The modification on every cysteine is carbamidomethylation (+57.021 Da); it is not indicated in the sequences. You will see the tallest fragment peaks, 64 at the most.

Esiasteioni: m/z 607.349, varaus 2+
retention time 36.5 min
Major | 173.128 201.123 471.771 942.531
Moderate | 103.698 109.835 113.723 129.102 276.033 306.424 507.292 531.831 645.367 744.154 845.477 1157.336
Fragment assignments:
- y1-H2O, 129.102
- a2, 173.128
- b2, 201.123
- y8++, 471.771
- y9++, 507.292
- y5, 645.367
- y7, 845.477
- y8, 942.531
Sequence: SLAPSLLDRNK
Probability: 0.90
Modifications: none
Chemical formula: C52H92N16O17
Matched intensity: 79%
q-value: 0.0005
Source protein: Protein kish-A (TMEM167A, Q8TBQ9)
Protein positions: 26-36
Species: Homo sapiens
Measured neutral mass: 1212.683 Da

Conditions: The sample originates from Homo sapiens. Sample conditions: run type: fraction series; material: kidney cortex biopsy, pooled; fraction: gel slice 24. Enzymatic digestion was performed using trypsin. Data acquired on Q Exactive HF.